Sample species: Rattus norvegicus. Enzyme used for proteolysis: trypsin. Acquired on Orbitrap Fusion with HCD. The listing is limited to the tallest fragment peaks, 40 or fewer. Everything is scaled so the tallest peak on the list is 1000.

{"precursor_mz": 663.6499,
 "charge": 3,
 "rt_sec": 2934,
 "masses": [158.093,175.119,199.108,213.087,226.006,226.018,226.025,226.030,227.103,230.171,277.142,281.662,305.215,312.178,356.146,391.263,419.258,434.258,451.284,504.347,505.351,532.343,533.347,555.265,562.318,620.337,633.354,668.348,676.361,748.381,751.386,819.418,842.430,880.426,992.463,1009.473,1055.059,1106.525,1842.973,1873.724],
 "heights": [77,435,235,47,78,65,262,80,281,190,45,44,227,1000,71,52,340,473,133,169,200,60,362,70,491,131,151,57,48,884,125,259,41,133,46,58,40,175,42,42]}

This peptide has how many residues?
It has 14 residues.

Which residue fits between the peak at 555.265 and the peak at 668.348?
The gap equals 113.083 and corresponds to leucine or isoleucine (L/I), which has a residue mass of 113.084.

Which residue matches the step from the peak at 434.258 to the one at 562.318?
A difference of 128.060 is observed; it matches glutamine (Q), residue mass 128.059.

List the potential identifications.
(+304.21)-EQADAPEEM(+15.99)LQDHR (near certain)

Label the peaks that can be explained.
158.093 = y1-NH3, 175.119 = y1, 199.108 = internal PE-CO, 227.103 = internal PE, 305.215 = intact tag, 312.178 = y2, 356.146 = internal PEE, 434.258 = b1, 555.265 = y4, 562.318 = b2, 633.354 = b3, 668.348 = y5, 748.381 = b4, 751.386 = y6-CH4SO, 819.418 = b5, 880.426 = y7-CH4SO, 1009.473 = y8-CH4SO, 1106.525 = y9-CH4SO